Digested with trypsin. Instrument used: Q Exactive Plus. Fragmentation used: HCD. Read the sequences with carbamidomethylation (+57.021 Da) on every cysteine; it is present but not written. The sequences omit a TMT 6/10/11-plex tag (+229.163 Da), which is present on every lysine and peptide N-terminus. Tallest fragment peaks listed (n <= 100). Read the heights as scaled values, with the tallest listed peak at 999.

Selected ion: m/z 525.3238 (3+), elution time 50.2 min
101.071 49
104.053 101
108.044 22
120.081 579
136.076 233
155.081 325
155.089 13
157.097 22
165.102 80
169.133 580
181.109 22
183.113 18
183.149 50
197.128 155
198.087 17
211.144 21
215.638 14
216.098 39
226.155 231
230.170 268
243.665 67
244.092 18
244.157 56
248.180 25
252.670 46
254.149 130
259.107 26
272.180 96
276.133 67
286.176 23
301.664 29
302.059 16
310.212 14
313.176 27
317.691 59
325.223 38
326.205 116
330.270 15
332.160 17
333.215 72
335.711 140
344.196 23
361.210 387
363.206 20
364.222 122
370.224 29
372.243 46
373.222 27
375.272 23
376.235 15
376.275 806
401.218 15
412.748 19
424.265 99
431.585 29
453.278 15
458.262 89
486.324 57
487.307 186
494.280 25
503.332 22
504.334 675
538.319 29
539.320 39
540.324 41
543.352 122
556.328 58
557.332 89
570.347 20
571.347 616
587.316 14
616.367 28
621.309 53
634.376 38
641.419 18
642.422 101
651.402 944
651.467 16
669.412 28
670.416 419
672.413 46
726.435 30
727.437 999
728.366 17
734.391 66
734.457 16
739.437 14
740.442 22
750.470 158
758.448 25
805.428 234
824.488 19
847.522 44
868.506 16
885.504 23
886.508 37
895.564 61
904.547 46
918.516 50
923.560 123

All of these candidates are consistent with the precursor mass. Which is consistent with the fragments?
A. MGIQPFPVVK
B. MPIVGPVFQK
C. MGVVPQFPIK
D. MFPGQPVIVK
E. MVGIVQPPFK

Best fit: B
Counting the matched b and y ions gives 2 for A, 16 for B, 3 for C, 2 for D and 2 for E.

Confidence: confident, 99%
Annotation: imm Q (101.071); imm M (104.053); imm F (120.081); internal GP (155.081); internal VG (157.097); internal PV-CO (169.133); internal PI-CO (183.149); internal PV (197.128); internal PI (211.144); tag ion (230.170); y2-NH3²⁺ (244.157); y2²⁺ (252.670); internal VGP (254.149); internal FQ (276.133); internal PIV (310.212); y3-NH3²⁺ (317.691); y3²⁺ (326.205); a1 (333.215); internal PVF (344.196); b1 (361.210); y1 (376.275); internal GPVF (401.218); y5²⁺ (424.265); b2 (458.262); y2-H2O (486.324); y2-NH3 (487.307); y2 (504.334); a3 (543.352); b3 (571.347); y3-NH3 (634.376); a4 (642.422); y3 (651.402); b4 (670.416); b5 (727.437); y4 (750.470); b6 (824.488); y5 (847.522); a7 (895.564); y6 (904.547); b7 (923.560)